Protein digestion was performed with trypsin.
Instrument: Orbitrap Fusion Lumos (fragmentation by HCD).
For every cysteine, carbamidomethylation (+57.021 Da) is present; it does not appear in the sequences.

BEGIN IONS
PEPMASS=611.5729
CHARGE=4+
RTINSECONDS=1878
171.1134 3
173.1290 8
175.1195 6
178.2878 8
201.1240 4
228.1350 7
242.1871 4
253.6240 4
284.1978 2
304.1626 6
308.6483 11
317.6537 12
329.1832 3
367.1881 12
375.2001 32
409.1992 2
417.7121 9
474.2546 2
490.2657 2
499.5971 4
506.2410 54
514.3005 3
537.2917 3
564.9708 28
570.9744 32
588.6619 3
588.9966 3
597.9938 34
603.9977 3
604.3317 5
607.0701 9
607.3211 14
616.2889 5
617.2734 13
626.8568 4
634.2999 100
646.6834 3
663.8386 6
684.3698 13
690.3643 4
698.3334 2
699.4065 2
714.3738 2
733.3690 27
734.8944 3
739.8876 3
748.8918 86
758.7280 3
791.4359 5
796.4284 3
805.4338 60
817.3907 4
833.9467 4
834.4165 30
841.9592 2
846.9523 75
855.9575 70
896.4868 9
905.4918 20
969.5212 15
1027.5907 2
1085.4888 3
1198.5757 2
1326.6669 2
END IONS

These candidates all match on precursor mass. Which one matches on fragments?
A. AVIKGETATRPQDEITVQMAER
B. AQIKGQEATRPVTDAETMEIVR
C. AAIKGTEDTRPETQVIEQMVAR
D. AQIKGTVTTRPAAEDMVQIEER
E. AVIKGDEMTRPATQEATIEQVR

The answer is A. How many b and y ions does each candidate match? 30 for A, 1 for B, 7 for C, 2 for D and 4 for E.

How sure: 0.99
Fragment assignments: {"y1": 175.1195, "y2": 304.1626, "y3": 375.2001, "y4": 506.2410, "y4^2": 253.6240, "y5": 634.2999, "y5^2": 317.6537, "y6": 733.3690, "y6^2": 367.1881, "y7": 834.4165, "y7^2": 417.7121, "y8^2": 474.2546, "b2": 171.1134, "b3": 284.1978, "b7": 699.4065, "b10": 1027.5907, "b10^2": 514.3005, "b12^2": 626.8568, "b13^2": 684.3698, "b14^2": 748.8918, "b14^3": 499.5971, "b15^2": 805.4338, "b15^3": 537.2917, "b16^2": 855.9575, "b16^3": 570.9744, "b17^2": 905.4918, "b17^3": 603.9977, "b18^2": 969.5212, "b18^3": 646.6834, "b19^3": 690.3643, "y5-H2O": 616.2889, "y5-NH3": 617.2734, "y5-H2O^2": 308.6483, "y7-NH3": 817.3907, "y7-NH3^2": 409.1992, "b14-H2O^2": 739.8876, "b15-H2O^2": 796.4284, "b16-H2O^2": 846.9523, "b17-H2O^2": 896.4868, "prec-H2O^4": 607.0701, "prec-NH3^4": 607.3211, "internal TV-CO": 173.1290, "internal TV": 201.1240, "internal VQ": 228.1350, "internal IK": 242.1871, "internal TVQ": 329.1832, "b17^3 iso1": 604.3317}